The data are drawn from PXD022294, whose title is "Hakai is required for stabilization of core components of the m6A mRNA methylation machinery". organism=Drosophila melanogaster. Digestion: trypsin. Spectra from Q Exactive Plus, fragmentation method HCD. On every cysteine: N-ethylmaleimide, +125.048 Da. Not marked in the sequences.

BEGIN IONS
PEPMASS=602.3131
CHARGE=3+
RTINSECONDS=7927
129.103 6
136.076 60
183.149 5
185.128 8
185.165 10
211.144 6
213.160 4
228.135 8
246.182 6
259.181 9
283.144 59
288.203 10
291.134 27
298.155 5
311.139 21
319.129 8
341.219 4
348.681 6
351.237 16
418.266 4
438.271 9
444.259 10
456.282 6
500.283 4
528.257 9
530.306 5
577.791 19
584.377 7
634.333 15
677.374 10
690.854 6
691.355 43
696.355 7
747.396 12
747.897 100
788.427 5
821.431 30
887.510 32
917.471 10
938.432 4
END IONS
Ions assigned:
185.128,y1
351.237,y2
298.155,y4^2
696.355,y5
348.681,y5^2
528.257,y8^2
577.791,y9^2
634.333,y10^2
691.355,y11^2
747.897,y12^2
821.431,y13^2
311.139,b2
283.144,a2
185.165,int. LV-CO
213.160,int. LV
228.135,int. LN
341.219,int. LNL
136.076,imm(Y)
Rank 1: YFLNLVLMDTEDR(+10.01)R(+10.01)
Posterior probability: 99%
Close rivals: none found
Modified residues: a heavy SILAC label on R13 and a heavy SILAC label on R14
Precursor mass error: +4.6 ppm
Source protein: Vacuolar protein sorting-associated protein 26 (Vps26, Q9W552)
Protein positions: 269-282
Taxon: Drosophila melanogaster
Order not shown by the fragments: L7-D9, E11-D12